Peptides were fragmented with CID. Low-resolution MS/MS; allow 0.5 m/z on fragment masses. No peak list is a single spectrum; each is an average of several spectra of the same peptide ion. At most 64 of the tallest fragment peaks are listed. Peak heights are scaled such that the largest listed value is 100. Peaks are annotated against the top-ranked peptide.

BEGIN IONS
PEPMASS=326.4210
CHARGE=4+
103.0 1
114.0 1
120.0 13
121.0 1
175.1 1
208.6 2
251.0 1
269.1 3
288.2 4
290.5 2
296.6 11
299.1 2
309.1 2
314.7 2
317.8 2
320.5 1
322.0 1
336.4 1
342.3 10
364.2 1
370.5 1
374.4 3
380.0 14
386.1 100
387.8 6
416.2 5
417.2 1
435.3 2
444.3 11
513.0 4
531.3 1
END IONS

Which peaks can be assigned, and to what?
- immonium F, 120.0
- y2+, 288.2
- b7+++ or y8+++, 296.6
- y3-NH3+ or y9+++, 342.3
- y10-H2O+++, 380.0
- y10+++, 386.1
- y7++, 387.8
- y8++ or b7++, 444.3
- y9++, 513.0

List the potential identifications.
FMHLDKDGAIR
Probability correct: 99%
Other candidates: none found

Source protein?
Phosphoglucomutase (pgm, P36938), residues 268 to 278.